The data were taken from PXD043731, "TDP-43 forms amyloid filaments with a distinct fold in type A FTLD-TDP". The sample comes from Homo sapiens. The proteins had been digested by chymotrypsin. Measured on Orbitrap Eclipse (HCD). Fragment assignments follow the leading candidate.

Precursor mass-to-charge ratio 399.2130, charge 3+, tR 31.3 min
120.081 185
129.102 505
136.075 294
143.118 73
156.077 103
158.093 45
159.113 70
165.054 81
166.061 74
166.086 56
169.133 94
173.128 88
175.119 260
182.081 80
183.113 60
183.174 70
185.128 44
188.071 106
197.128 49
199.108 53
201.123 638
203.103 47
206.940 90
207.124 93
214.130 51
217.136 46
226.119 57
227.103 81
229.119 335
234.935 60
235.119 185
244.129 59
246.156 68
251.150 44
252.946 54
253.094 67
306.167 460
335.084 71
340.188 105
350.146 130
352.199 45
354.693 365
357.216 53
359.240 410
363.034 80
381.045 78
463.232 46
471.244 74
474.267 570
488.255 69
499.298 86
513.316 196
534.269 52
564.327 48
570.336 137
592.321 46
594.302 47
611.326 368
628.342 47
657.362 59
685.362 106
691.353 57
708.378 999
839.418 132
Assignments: y6 (708.38) | internal DL-CO (201.12) | y4 (474.27) | y5 2+ (306.17) | y3 (359.24) | y5 (611.33) | y6 2+ (354.69) | internal DL (229.12) | y1 (175.12) | internal PH (235.12) | y7 (839.42) | internal PHD (350.15) | b3-NH3 (340.19) | internal PH-CO (207.12) | b2-NH3 (227.10) | b4 (488.26) | y2 (246.16) | internal HD (253.09) | b2 (244.13) | y6-NH3 (691.35) | b2-H2O (226.12) | b3 (357.22) | y9 2+ (534.27) | y5-NH3 (594.30) | internal PHDL (463.23) | y1-NH3 (158.09) | internal LA (185.13)
Matches:
#1 KDLMPHDLAR [high, 99%]
Modified residues: none; Formula: C51H86N16O15S; Share of listed intensity explained: 62%; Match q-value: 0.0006; Organism: Homo sapiens; Termini: one end was not made by the enzyme; Residues whose order the peaks leave open: none